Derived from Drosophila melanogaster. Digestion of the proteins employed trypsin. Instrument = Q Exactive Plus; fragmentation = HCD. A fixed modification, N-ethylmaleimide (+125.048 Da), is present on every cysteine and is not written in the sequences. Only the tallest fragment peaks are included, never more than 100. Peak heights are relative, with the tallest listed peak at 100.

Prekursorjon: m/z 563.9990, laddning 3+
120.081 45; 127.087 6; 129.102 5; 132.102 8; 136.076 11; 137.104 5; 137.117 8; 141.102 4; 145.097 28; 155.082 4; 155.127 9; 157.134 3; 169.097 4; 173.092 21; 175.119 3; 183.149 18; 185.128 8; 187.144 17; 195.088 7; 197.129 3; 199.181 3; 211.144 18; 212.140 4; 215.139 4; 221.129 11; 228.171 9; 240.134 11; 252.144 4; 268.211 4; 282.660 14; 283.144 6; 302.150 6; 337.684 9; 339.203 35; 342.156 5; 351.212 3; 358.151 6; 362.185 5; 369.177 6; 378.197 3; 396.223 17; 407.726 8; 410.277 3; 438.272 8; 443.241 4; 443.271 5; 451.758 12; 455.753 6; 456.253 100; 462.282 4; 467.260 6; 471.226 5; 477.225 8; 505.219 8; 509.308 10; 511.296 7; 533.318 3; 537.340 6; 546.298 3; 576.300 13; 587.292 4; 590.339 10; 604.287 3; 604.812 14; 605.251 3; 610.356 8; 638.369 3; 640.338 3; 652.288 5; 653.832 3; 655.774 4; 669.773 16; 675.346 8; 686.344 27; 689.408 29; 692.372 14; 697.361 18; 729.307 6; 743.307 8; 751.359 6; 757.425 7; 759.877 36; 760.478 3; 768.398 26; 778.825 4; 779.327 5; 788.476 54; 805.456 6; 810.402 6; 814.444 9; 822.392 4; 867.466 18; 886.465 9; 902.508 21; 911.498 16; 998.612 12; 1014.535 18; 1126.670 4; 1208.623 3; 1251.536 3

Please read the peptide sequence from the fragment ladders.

Precursor neutral mass is 1688.975 Da (m/z 563.9990, charge state 3+).

The y series goes from the C-terminus, and its starting value is water plus a proton (19.018):
y1 185.128: +166.110 = R(+10.01)
y3 396.223: +211.095 = perhaps N + P (order unknown)
y4 467.260: +71.037 = A
y6 692.372: +225.112 = perhaps P + Q (order unknown)
y7 805.456: +113.084 = L/I
y8 902.508: +97.052 = P
MH+ exceeds the last y ion by 787.47, corresponding to a gap, not read here

Here is the b series, read from the N-terminus and starting from a proton (1.007):
b? 252.144: +251.137 = a gap, not read here
b? 462.282: +210.138 = perhaps L/I + P (order unknown)
b? 533.318: +71.036 = A
b? 590.339: +57.021 = G
b? 689.408: +99.069 = V
b? 788.476: +99.068 = V
b? 998.612: +210.136 = perhaps L/I + P (order unknown)
b? 1126.670: +128.058 = Q

Joining the ladders at b 1126.670 and y 467.260: 97.06 = P

Partial sequence: (251.137 Da)(210.138 Da)AGVVPLQPA(211.095 Da)R(+10). I and L are not distinguished.

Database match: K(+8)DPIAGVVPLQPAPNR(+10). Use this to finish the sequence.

K(+8)D accounts for the 251.137 gap (calc. 251.136).
PI accounts for the 210.138 gap (calc. 210.137).
PN accounts for the 211.095 gap (calc. 211.096).
The peptide's calculated mass is 1688.969 Da.

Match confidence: 99%
Explained peaks: 185.13 -> y1, 252.14 -> b2, 282.66 -> y5 2+, 339.20 -> int. PLQ, 396.22 -> y3, 438.27 -> int. VPLQ, 443.24 -> y8-NH3 2+, 443.27 -> b9 2+, 451.76 -> y8 2+, 462.28 -> b4, 467.26 -> y4, 533.32 -> b5, 537.34 -> int. PIAGVV, 590.34 -> b6, 675.35 -> y6-NH3, 689.41 -> b7, 692.37 -> y6, 760.48 -> a8, 788.48 -> b8, 805.46 -> y7, 902.51 -> y8, 998.61 -> b10, 1126.67 -> b11